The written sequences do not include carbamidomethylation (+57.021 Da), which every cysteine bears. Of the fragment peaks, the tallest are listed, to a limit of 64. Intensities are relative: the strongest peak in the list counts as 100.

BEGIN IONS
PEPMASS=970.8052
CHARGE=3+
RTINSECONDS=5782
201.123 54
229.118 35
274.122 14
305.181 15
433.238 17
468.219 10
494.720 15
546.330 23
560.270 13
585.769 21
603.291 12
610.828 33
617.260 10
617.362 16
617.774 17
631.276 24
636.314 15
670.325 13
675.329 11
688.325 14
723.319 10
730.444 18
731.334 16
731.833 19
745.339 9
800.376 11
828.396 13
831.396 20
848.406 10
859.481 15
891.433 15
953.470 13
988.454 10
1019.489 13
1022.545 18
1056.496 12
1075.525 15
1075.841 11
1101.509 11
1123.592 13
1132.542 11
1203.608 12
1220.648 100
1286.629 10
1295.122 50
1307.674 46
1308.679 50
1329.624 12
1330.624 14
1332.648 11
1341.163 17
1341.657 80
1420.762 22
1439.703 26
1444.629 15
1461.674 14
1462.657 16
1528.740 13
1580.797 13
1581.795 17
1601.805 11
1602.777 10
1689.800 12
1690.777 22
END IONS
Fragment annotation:
ion	m/z
a2	201.123
b2	229.118
internal CL	274.122
y3	305.181
y4	433.238
y5	546.330
internal PADRY	603.291
y11²⁺	610.828
y6	617.362
internal PTYELA	675.329
y7	730.444
b12²⁺	745.339
b7	831.396
y8	859.481
y9	1022.545
b9	1056.496
y10	1123.592
y11-NH3	1203.608
y11	1220.648
y12	1307.674
y12 13C	1308.679
b11	1329.624
b11 13C	1330.624
y23-NH3²⁺	1332.648
y23²⁺	1341.163
y23²⁺ 13C	1341.657
y13	1420.762
y14	1580.797
y14 13C	1581.795
Putative IDs: {"VEPADRYPQCLCLSPTYELALQTGK selected as M+1": "90%"}
Modified residues: only the fixed ones | Calculated monoisotopic mass: 2908.4099 Da | Protein match: RNA helicase (LOC100766941, G3IG25) | Position in protein: 155-179 | Organism: Cricetulus griseus | Order not fixed by the main ion series: V1-E2, P3-Y7, P8-Q9, C10-L11, T23-K25

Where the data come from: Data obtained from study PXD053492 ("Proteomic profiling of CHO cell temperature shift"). Sample from Cricetulus griseus. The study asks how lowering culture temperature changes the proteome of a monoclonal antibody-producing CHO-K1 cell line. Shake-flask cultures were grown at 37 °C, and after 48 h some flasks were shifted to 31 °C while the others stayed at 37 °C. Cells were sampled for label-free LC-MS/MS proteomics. Sample conditions: strain: CHO-K1 (monoclonal antibody producing); material: cells; medium: SFM-II; treatment: temperature shift to 31 °C. Digested with trypsin. Instrument: Orbitrap Eclipse (fragmentation by HCD).